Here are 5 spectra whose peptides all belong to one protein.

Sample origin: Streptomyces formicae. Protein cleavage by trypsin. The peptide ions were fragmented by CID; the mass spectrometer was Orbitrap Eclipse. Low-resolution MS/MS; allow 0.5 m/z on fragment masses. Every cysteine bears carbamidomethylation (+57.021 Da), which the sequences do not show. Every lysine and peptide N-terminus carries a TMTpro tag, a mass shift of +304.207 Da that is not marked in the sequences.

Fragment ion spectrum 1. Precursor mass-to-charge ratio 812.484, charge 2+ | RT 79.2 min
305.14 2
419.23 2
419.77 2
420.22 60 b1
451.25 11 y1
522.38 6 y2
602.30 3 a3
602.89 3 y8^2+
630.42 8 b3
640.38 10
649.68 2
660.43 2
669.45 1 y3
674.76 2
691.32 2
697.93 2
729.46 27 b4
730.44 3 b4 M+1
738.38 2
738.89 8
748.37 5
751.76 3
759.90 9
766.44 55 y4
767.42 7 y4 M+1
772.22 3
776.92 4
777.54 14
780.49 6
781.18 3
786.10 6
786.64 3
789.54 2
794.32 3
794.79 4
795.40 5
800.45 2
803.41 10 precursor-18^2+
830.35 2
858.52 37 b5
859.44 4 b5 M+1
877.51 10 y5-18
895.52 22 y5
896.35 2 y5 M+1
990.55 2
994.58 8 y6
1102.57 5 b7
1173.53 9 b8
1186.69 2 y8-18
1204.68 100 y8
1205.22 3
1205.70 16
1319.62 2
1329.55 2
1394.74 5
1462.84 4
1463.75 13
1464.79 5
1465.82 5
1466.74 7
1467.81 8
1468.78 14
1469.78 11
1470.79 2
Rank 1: DPLVEPFAK [very strong, 99%]

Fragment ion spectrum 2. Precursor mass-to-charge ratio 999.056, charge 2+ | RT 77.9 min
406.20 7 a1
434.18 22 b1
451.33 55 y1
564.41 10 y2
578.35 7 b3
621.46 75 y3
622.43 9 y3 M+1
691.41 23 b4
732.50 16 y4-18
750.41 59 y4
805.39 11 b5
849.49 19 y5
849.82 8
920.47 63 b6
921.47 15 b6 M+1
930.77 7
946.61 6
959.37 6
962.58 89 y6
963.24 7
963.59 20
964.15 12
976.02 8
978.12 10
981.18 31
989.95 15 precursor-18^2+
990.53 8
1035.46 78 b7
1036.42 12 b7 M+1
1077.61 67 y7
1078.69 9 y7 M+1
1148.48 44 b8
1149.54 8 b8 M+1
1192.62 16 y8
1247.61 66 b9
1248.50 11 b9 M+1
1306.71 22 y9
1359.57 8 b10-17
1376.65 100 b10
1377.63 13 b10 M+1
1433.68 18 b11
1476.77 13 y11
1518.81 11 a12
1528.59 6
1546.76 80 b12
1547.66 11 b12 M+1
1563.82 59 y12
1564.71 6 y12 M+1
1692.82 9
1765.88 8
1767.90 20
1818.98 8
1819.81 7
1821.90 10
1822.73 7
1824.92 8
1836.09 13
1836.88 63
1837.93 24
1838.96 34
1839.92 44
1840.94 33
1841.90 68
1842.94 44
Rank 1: ESGLNDDLVEGLK [very strong, 99%]

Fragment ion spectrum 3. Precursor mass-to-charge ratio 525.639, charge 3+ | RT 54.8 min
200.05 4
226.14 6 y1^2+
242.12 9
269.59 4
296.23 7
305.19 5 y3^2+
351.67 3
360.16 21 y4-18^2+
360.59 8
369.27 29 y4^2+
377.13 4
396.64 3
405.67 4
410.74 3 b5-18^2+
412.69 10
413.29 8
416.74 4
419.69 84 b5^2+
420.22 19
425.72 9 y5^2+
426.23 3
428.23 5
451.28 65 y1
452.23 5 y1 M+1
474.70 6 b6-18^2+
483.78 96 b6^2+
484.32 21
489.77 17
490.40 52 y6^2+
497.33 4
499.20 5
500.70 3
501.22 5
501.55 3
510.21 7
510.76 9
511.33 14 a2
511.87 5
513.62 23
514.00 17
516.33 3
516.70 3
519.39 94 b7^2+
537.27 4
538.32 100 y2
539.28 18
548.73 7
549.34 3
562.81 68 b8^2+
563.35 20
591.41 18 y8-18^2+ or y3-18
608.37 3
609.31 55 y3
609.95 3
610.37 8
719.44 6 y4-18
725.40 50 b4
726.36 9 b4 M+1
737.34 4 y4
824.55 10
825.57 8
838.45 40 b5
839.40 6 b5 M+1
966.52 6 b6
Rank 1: AYGEIQASK [very strong, 99%]

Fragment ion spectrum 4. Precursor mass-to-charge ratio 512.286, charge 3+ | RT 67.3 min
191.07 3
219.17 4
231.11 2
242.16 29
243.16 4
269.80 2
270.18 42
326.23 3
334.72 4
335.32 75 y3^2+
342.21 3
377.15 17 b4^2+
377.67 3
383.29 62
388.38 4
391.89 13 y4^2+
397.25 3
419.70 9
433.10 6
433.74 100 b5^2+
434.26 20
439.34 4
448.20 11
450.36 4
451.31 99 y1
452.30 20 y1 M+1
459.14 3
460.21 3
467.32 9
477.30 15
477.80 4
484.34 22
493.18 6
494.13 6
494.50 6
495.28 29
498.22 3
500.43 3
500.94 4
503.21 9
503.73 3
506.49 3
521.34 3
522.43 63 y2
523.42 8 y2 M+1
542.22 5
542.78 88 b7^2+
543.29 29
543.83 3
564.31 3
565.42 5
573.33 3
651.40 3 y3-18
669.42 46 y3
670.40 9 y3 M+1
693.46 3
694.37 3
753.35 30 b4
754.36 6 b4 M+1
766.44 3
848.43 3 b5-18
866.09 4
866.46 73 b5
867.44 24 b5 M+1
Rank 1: DM[+15.9949]DAIFAK [very strong, 99%]

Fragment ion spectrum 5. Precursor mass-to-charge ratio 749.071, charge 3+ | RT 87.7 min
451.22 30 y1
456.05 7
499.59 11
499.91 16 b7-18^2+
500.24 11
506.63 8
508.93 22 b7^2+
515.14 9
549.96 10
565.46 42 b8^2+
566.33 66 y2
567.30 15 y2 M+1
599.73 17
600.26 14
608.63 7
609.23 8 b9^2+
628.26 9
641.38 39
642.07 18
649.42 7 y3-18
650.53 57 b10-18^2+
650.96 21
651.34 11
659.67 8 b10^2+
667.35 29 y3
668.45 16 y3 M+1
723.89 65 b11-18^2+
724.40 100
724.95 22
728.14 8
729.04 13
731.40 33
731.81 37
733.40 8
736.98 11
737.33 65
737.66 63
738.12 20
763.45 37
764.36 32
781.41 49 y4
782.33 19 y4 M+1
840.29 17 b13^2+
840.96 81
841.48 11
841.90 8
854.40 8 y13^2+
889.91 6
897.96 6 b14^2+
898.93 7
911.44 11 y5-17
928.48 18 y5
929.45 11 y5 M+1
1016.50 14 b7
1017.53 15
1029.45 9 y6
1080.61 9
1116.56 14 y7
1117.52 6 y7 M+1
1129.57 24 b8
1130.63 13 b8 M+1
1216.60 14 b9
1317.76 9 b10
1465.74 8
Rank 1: SFLGGSYLSTFNTDK [very strong, 99%]

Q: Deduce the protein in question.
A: Sugar ABC transporter, sugar-binding protein (KY5_1999c, A0A291Q6B2).

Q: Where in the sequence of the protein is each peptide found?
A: ESGLNDDLVEGLK (126-138), SFLGGSYLSTFNTDK (312-326), DPLVEPFAK (368-376), AYGEIQASK (390-398), DMDAIFAK (424-431).

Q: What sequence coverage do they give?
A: 54/433 residues (12%).